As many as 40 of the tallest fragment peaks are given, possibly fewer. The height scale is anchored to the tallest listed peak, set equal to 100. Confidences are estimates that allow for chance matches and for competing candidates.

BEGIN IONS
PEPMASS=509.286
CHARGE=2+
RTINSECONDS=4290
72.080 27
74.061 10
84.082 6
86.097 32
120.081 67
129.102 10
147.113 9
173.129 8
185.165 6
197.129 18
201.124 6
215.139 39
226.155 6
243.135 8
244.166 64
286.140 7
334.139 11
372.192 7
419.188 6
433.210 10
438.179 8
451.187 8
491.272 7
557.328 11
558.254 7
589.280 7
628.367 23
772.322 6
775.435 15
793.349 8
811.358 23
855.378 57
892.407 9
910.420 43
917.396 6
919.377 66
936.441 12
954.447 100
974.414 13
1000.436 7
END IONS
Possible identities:
1. ELFADVVPK - 0.99
Modified residues: none
Molecular formula: C48H76N10O14
Calculated monoisotopic mass: 1016.5542 Da
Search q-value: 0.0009
Protein match: Peptidyl-prolyl cis-trans isomerase H (PPIH, O43447)
Organism: Homo sapiens
Observed mass: 1016.557 Da
Fragment assignments: [(72.080, "immonium V"), (84.082, "immonium K-17"), (86.097, "immonium L/I"), (120.081, "immonium F"), (129.102, "y1-18"), (147.113, "y1"), (215.139, "a2"), (226.155, "y2-18"), (243.135, "b2"), (244.166, "y2"), (286.140, "internal ADV"), (334.139, "internal FAD"), (372.192, "b3-18"), (433.210, "internal FADV"), (557.328, "y5"), (558.254, "b5-18"), (628.367, "y6"), (775.435, "y7")]

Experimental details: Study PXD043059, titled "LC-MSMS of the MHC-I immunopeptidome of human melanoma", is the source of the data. Source species: Homo sapiens. Which protease was used? None; the peptides were measured undigested. Tandem mass spectra were obtained on orbitrap.